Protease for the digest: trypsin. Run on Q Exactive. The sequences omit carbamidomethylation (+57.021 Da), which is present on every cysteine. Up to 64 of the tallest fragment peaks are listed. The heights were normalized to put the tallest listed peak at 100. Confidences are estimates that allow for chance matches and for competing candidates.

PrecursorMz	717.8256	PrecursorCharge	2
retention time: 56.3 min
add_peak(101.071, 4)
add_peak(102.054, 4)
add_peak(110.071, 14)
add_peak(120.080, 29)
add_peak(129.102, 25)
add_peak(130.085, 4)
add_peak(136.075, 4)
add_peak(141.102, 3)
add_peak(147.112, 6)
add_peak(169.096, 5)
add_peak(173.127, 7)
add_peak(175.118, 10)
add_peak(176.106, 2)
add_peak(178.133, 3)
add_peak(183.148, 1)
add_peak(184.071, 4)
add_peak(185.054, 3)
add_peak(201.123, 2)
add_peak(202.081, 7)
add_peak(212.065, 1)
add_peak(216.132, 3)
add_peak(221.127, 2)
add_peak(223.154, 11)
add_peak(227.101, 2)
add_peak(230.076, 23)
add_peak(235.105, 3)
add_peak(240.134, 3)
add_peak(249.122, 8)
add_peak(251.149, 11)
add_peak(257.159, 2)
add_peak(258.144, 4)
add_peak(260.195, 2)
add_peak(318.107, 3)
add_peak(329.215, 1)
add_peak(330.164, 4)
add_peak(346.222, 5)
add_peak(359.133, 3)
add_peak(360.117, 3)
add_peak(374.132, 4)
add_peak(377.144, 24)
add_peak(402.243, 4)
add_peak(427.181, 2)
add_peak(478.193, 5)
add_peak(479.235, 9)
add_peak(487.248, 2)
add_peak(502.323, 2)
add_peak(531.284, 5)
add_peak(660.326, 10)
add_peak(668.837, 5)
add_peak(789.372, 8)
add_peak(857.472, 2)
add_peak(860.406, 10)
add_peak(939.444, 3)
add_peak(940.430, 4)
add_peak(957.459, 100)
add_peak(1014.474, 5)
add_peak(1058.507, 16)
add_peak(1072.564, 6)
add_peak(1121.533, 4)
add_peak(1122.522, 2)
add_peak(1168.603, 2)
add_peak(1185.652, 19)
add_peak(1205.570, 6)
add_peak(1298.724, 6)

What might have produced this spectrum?
1) NDFTPAEEEQVR [confident]

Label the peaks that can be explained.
{"y(8)": 957.459, "imm. F": 120.080, "b(3)": 377.144, "b(2)": 230.076, "y(9)": 1058.507, "y(7)": 860.406, "y(5)": 660.326, "y(1)": 175.118, "y(8)++": 479.235, "int. FT": 249.122, "y(6)": 789.372, "a(2)": 202.081, "y(10)": 1205.570, "b(4)": 478.193, "y(4)": 531.284, "int. PA": 169.096, "y(8)-NH3": 940.430, "imm. Q": 101.071, "y(3)": 402.243, "imm. E": 102.054, "b(3)-NH3": 360.117, "b(3)-H2O": 359.133, "int. PA-CO": 141.102, "y(8)-H2O": 939.444, "int. FT-CO": 221.127, "int. PAEE": 427.181, "y(2)-NH3": 257.159, "b(2)-H2O": 212.065}

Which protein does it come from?
SKP1 (MEDL_28612, A0A8S3S9C3), residues 159 to 170.

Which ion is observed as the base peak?
Ion y(8) is the peak at m/z 957.459: the last 8 residues (PAEEEQVR), charge 1+.

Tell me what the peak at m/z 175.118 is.
The ion y(1) accounts for m/z 175.118: the last residue (R), charge 1+.